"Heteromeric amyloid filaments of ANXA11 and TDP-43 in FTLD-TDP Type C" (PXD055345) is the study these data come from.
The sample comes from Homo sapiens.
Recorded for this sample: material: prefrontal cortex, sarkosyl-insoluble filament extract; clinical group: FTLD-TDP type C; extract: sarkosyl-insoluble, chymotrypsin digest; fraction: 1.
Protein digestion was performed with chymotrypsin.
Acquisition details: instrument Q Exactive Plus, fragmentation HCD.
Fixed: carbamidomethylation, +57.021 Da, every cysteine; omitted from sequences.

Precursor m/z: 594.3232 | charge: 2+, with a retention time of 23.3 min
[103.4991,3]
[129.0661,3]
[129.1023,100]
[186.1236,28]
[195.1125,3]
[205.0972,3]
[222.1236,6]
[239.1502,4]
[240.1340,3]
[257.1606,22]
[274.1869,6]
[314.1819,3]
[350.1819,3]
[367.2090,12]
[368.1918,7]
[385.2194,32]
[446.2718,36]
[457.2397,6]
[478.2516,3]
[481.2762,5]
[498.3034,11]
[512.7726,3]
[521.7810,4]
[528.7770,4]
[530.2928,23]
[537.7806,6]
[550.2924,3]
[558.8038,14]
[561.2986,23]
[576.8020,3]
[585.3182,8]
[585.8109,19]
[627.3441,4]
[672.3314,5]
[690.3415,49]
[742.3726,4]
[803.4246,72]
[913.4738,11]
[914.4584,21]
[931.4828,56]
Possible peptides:
1) AGKQLEDGRTL 99%
Modifications: none; Calculated monoisotopic mass: 1186.6306 Da; Precursor error: +1.0 ppm; Backbone bonds with an ion: 9 of 10; Residues whose order the peaks leave open: G8-R9
Identified fragments: 129.07: b2+, 186.12: int GK, 239.15: b3-H2O+, 240.13: b3-NH3+, 257.16: b3+, 314.18: int GKQ, 367.21: b4-H2O+, 368.19: b4-NH3+, 385.22: b4+, 446.27: y4+, 457.24: y8-H2O++, 478.25: b9++, 481.28: b5-NH3+, 498.30: b5+, 521.78: y9-NH3++, 528.78: b10++, 530.29: y9++, 550.29: y10-NH3++, 558.80: y10++, 561.30: y5+, 585.32: precursor-H2O++, 585.81: precursor-NH3++, 627.34: b6+, 672.33: y6-H2O+, 690.34: y6+, 742.37: b7+, 803.42: y7+, 913.47: y8-H2O+, 914.46: y8-NH3+, 931.48: y8+